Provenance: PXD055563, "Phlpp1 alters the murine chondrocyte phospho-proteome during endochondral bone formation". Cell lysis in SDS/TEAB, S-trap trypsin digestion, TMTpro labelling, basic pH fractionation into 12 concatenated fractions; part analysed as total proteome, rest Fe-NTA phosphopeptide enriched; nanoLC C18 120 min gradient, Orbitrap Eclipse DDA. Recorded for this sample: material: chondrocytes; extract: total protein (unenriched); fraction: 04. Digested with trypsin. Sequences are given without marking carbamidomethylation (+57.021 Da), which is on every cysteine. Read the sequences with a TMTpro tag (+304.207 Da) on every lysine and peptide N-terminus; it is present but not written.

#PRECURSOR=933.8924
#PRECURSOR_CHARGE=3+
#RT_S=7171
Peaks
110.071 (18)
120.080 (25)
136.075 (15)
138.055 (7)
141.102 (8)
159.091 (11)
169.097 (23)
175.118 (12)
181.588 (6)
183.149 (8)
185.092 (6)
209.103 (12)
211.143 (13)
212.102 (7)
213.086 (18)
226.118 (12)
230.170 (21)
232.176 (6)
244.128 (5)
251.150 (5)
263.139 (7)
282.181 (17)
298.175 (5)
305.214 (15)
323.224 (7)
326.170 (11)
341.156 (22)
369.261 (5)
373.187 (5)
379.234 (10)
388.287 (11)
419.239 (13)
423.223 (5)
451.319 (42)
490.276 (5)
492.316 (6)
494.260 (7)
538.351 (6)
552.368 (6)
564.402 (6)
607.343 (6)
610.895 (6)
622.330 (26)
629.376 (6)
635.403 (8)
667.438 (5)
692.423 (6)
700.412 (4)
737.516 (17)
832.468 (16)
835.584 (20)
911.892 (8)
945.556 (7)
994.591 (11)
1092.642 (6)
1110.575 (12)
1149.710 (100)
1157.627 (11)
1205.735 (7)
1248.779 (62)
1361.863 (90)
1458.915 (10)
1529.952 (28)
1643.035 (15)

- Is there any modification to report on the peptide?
  No reportable modification.

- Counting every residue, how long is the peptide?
  Number of residues: 21.

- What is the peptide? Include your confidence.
  KVPTDVLPALPDIPLPAIHAN (99%)

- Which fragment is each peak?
  y3 +HAN at 341.156, y5 2+ +AI at 263.139, y6 +P at 622.330, y8 +PL at 832.468, y9 +I at 945.556, y11 +PD at 1157.627, b1 +K at 737.516, b1 2+ at 369.261, b5 at 1149.710, b6 +V at 1248.779, b7 +L at 1361.863, b8 +P at 1458.915, b9 +A at 1529.952, b10 +L at 1643.035, int(PA-CO) at 141.102, int(PA) at 169.097, int(LP-CO) at 183.149, int(PD-CO) at 185.092, int(HA) at 209.103, int(LP) at 211.143, int(PD) at 213.086, int(IH) at 251.150, int(LPA) at 282.181, int(VPT) at 298.175, int(LPD) at 326.170, int(PALP) at 379.234, int(PAIH) at 419.239, int(PDIP) at 423.223, int(PAIHA) at 490.276, int(PLPAI) at 492.316, int(PALPD) at 494.260, int(PALPDI) at 607.343, int(PLPAIH) at 629.376, imm. H at 110.071, intact tag at 305.214

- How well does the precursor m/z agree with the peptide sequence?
  The expected m/z is 933.8925, making the error -0.1 ppm.

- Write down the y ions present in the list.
  y3, y5, y6, y8, y9 and y11.